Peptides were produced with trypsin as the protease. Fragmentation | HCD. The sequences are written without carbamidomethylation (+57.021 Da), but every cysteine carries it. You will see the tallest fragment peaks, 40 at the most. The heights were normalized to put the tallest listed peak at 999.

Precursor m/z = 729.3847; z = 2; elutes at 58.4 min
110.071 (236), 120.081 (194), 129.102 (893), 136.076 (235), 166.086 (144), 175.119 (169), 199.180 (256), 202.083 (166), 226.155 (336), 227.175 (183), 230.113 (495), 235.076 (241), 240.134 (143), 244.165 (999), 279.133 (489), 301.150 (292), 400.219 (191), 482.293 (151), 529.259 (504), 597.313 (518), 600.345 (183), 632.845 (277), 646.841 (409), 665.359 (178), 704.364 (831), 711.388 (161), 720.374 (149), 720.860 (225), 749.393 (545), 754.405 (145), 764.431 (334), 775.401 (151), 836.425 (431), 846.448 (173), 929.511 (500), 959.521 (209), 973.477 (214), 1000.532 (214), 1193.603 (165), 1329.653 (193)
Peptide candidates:
#1 KEEAAPKPPSSAVF: 0.90
Formula: C66H104N16O21; Monoisotopic mass: 1456.7562 Da; Error: -0.9 ppm; Matched intensity: 35%; Bonds covered: 6 of 13; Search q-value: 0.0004; Precursor neutral mass: 1456.755 Da; Residues the ladder does not order: E2-A4, P6-K7, P8-A12
Annotation: 120.08 = imm. F, 166.09 = y1, 240.13 = b2-H2O, 529.26 = b5, 597.31 = b12++, 646.84 = b13++, 704.36 = y7, 720.37 = p-H2O++, 720.86 = p-NH3++, 754.41 = b7, 929.51 = y9, 1000.53 = y10, 1193.60 = b12, 1329.65 = y13